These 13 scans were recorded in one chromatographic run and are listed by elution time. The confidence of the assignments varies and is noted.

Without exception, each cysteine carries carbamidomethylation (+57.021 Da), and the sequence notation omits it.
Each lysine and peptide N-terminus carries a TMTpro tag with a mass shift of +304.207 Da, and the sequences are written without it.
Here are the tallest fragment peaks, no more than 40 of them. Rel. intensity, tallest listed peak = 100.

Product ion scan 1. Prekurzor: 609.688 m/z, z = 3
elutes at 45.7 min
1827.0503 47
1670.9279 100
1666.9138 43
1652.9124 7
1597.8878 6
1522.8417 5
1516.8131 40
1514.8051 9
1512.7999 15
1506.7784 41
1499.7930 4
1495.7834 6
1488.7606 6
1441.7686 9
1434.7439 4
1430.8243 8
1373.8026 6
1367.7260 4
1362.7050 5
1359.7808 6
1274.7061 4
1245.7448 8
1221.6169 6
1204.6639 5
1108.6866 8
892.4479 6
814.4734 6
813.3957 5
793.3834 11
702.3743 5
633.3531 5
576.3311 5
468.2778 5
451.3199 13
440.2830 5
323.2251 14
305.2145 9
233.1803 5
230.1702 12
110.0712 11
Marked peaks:
451.3199	y1
1359.7808	y6
468.2778	b1
813.3957	b4
440.2830	a1
1827.0503	prec
305.2145	whole tag
Best candidate: YSEEMKK, probability 0.90
Bonds covered: 3 of 6

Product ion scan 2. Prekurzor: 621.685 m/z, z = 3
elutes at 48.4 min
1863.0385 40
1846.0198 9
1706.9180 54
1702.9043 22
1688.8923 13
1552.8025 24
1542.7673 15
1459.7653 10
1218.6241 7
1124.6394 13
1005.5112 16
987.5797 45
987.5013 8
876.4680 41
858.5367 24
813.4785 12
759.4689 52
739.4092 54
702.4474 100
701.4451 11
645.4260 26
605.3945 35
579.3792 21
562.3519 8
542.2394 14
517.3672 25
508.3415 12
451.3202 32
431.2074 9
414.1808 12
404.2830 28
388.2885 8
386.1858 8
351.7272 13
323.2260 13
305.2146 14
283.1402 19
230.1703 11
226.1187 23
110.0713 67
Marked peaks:
451.3202	y1
579.3792	y2
739.4092	y3
876.4680	y4
1005.5112	y5
1218.6241	y7
1459.7653	y9
404.2830	b1
517.3672	b2
645.4260	b3
759.4689	b4
858.5367	b5
987.5797	b6
1124.6394	b7
562.3519	y2-NH3
987.5013	y5-H2O
1863.0385	prec
110.0713	imm. H
305.2146	whole tag
Best candidate: VLQNVEHCQK, probability 0.99
Bonds covered: 9 of 9
Protein's organism: Rattus norvegicus

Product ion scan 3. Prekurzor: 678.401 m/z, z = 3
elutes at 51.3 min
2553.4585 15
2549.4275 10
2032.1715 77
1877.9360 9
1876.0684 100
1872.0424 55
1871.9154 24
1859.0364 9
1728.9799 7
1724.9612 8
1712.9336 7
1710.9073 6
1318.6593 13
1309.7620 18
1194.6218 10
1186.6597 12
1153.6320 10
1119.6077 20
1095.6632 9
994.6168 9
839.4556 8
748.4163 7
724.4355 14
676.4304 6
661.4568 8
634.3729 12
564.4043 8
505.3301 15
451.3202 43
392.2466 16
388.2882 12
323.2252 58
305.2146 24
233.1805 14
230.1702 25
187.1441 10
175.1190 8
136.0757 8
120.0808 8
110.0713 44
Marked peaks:
451.3202	y1
994.6168	b3
305.2146	whole tag
Best candidate: KQEQALM[Oxidation]EK, probability 0.90
Bonds covered: 2 of 8
Protein's organism: Rattus norvegicus

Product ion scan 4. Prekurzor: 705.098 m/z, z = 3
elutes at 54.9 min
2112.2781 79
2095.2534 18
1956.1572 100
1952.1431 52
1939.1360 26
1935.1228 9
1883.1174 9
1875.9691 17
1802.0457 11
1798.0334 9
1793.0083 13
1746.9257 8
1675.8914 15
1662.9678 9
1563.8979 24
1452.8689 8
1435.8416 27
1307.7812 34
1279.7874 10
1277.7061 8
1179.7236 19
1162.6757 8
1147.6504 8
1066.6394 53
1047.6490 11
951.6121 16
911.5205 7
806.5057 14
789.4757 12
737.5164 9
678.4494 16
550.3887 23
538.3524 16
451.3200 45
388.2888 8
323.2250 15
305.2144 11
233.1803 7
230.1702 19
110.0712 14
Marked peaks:
451.3200	y1
550.3887	y2
678.4494	y3
806.5057	y4
1047.6490	y6
1162.6757	y7
1277.7061	y8
737.5164	b1
951.6121	b3
1066.6394	b4
1179.7236	b5
1307.7812	b6
1435.8416	b7
1563.8979	b8
1662.9678	b9
789.4757	y4-NH3
1279.7874	a6
305.2144	whole tag
Best candidate: KVDDLQQQVK, probability 0.99
Bonds covered: 9 of 9
Protein's organism: Rattus norvegicus

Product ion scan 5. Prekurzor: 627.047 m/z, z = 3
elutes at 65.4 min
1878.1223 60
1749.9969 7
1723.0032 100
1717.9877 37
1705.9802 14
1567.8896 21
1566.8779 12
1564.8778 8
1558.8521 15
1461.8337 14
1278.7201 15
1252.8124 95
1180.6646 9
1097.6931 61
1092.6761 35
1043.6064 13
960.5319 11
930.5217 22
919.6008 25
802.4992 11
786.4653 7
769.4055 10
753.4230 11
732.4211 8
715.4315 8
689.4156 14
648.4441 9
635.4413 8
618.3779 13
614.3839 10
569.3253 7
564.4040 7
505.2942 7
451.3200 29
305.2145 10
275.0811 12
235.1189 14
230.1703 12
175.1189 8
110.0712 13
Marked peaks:
175.1189	y1
919.6008	y5
1461.8337	y10
618.3779	b3
732.4211	b4
960.5319	b6
305.2145	whole tag
Best candidate: LAENIDAQLKR, probability 0.90
Bonds covered: 5 of 10
Protein's organism: Rattus norvegicus

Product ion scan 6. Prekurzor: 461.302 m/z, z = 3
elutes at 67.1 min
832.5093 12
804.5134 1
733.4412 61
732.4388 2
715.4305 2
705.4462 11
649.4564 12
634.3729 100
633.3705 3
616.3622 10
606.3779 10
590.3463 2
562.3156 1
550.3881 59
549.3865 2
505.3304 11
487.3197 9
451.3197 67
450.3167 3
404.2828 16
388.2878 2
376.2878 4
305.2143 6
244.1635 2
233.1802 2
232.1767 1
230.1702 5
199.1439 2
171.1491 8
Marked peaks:
451.3197	y1
550.3881	y2
649.4564	y3
404.2828	b1
505.3304	b2
634.3729	b3
733.4412	b4
832.5093	b5
487.3197	b2-H2O
616.3622	b3-H2O
715.4305	b4-H2O
376.2878	a1
606.3779	a3
705.4462	a4
804.5134	a5
171.1491	int VV-CO
199.1439	int VV
305.2143	whole tag
Best candidate: VTEVVVK, probability 0.99
Bonds covered: 6 of 6

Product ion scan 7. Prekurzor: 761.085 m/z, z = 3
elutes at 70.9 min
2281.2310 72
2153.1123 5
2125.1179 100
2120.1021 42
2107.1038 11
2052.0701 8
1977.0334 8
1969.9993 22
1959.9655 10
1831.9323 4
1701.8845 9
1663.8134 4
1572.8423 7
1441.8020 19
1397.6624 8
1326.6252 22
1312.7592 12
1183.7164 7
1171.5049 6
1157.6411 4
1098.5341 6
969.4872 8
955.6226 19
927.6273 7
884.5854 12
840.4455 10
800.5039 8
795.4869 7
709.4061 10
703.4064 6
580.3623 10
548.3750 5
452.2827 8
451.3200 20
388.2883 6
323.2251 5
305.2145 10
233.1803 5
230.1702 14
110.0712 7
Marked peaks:
451.3200	y1
580.3623	y2
709.4061	y3
840.4455	y4
969.4872	y5
1098.5341	y6
1326.6252	y8
1397.6624	y9
452.2827	b1
884.5854	b2
955.6226	b3
1183.7164	b5
1312.7592	b6
1441.8020	b7
1572.8423	b8
1701.8845	b9
927.6273	a3
2281.2310	prec
305.2145	whole tag
Best candidate: FKAPMEEMEEK, probability 0.99
Bonds covered: 9 of 10

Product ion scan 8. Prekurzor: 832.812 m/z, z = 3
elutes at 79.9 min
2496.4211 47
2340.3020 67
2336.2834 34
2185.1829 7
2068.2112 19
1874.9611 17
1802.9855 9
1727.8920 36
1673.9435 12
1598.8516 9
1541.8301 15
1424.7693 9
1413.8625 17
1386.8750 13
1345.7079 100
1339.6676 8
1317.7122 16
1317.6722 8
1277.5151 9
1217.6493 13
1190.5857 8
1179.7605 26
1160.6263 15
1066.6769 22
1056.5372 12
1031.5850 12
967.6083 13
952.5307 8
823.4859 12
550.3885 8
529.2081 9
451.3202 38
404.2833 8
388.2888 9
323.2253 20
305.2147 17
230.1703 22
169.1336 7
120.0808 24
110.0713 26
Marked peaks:
451.3202	y1
550.3885	y2
823.4859	y5
952.5307	y6
1317.6722	y9
967.6083	b3
1066.6769	b4
1179.7605	b5
1413.8625	b7
1673.9435	b9
1802.9855	b10
2496.4211	prec
120.0808	imm. F
305.2147	whole tag
Best candidate: TKEVIFSMEEGSVK, probability 0.99
Bonds covered: 9 of 13
Protein's organism: Rattus norvegicus

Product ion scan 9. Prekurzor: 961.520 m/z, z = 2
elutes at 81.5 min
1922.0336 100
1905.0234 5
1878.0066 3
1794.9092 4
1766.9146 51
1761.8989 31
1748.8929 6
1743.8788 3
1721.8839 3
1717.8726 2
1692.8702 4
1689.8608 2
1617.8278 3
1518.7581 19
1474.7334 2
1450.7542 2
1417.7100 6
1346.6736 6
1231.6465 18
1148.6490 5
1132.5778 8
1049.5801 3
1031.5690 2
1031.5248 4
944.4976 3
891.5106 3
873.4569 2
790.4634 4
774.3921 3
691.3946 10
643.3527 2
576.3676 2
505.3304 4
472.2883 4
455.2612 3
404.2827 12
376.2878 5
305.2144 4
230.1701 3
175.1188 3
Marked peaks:
175.1188	y1
472.2883	y4
643.3527	y6
774.3921	y7
873.4569	y8
944.4976	y9
1031.5248	y10
1132.5778	y11
1231.6465	y12
1346.6736	y13
1417.7100	y14
1518.7581	y15
404.2827	b1
505.3304	b2
576.3676	b3
691.3946	b4
790.4634	b5
891.5106	b6
1049.5801	b8
1148.6490	b9
1450.7542	b12
455.2612	y4-NH3
1031.5690	b8-H2O
376.2878	a1
1922.0336	prec
305.2144	whole tag
Best candidate: VTADVTSAVMGNPVTR, probability 0.99
Bonds covered: 12 of 15

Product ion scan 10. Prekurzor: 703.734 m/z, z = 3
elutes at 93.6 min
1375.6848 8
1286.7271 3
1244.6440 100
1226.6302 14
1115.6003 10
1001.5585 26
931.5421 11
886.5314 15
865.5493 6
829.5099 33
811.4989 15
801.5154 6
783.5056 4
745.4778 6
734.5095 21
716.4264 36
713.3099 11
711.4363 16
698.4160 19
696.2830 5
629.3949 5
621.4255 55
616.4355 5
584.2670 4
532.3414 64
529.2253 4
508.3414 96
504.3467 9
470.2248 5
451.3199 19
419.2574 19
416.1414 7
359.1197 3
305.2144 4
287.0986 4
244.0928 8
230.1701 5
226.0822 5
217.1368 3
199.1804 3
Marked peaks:
451.3199	y1
508.3414	y2
621.4255	y3
734.5095	y4
865.5493	y5
419.2574	b1
532.3414	b2
629.3949	b3
716.4264	b4
829.5099	b5
886.5314	b6
1001.5585	b7
1115.6003	b8
1244.6440	b9
1375.6848	b10
698.4160	b4-H2O
811.4989	b5-H2O
1226.6302	b9-H2O
504.3467	a2
801.5154	a5
226.0822	int NE-H2O
244.0928	int NE
287.0986	int GDN
359.1197	int DNE
416.1414	int GDNE
470.2248	int PSLGD
584.2670	int PSLGDN
305.2144	whole tag
Best candidate: NLPSLGDNEMLIGK, probability 0.99
Bonds covered: 13 of 13
Protein's organism: Rattus norvegicus

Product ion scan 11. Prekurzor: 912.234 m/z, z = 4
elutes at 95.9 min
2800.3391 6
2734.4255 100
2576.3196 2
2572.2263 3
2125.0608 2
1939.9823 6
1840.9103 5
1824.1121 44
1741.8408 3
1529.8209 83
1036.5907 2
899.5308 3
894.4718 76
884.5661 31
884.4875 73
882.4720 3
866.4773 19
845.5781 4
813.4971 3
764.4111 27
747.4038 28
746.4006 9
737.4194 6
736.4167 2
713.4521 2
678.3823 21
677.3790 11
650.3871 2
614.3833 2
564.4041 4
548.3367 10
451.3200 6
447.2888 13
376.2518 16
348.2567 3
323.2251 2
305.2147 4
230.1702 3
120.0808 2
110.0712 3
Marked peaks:
451.3200	y1
564.4041	y2
845.5781	y5
1741.8408	b13
1840.9103	b14
1939.9823	b15
110.0712	imm. H
120.0808	imm. F
305.2147	whole tag
Best candidate: CEEAGCGGLLRPHVVWFGENLDPAILK, probability 0.60

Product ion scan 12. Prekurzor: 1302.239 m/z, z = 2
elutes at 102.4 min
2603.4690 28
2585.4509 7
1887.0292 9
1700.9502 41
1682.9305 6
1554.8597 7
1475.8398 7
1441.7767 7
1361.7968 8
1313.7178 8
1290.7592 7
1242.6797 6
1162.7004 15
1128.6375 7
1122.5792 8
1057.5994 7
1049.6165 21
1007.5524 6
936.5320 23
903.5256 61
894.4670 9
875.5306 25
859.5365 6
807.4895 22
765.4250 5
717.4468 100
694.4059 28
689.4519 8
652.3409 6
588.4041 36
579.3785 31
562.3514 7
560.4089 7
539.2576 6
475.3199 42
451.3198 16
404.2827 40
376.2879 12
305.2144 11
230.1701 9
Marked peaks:
451.3198	y1
579.3785	y2
694.4059	y3
807.4895	y4
936.5320	y5
1049.6165	y6
1162.7004	y7
1290.7592	y8
1361.7968	y9
1475.8398	y10
1700.9502	y13
1887.0292	y14
404.2827	b1
475.3199	b2
588.4041	b3
717.4468	b4
903.5256	b5
1057.5994	b7
1128.6375	b8
1242.6797	b9
1313.7178	b10
1441.7767	b11
1554.8597	b12
562.3514	y2-NH3
765.4250	y11-NH3^2
1682.9305	y13-H2O
376.2879	a1
560.4089	a3
689.4519	a4
875.5306	a5
2603.4690	prec
539.2576	int PGANAQ
305.2144	whole tag
Best candidate: VAIEWPGANAQLLEIDQK, probability 0.99
Bonds covered: 16 of 17
Protein's organism: Rattus norvegicus

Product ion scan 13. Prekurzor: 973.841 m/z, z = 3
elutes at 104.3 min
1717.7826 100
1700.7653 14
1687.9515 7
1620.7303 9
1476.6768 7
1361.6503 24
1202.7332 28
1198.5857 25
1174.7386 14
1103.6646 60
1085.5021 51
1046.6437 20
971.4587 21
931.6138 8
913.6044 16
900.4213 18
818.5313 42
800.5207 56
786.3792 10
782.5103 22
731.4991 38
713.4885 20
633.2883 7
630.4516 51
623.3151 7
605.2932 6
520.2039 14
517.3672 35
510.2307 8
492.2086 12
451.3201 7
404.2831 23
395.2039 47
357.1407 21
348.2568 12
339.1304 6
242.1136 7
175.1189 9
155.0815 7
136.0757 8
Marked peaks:
175.1189	y1
395.2039	y3
510.2307	y4
623.3151	y5
786.3792	y6
900.4213	y7
971.4587	y8
1085.5021	y9
1198.5857	y10
1361.6503	y11
1476.6768	y12
1620.7303	y14
1717.7826	y15
404.2831	b1
517.3672	b2
630.4516	b3
731.4991	b4
818.5313	b5
931.6138	b6
1046.6437	b7
1103.6646	b8
1202.7332	b9
1700.7653	y15-NH3
713.4885	b4-H2O
800.5207	b5-H2O
913.6044	b6-H2O
1174.7386	a9
155.0815	int PG
242.1136	int PGS
357.1407	int PGSD
520.2039	int PGSDY
633.2883	int PGSDYI
136.0757	imm. Y
Best candidate: VLLTSIDGVPGSDYINANYIDGYR, probability 0.99
Bonds covered: 21 of 23

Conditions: Species: Rattus norvegicus. Conditions of this sample: material: hippocampus; time: young adult (8 weeks old at start); tmt mix: ethanol gavage and water gavage rats; fraction: 6. Digest: trypsin. Measurements were performed with Q Exactive HF as the instrument.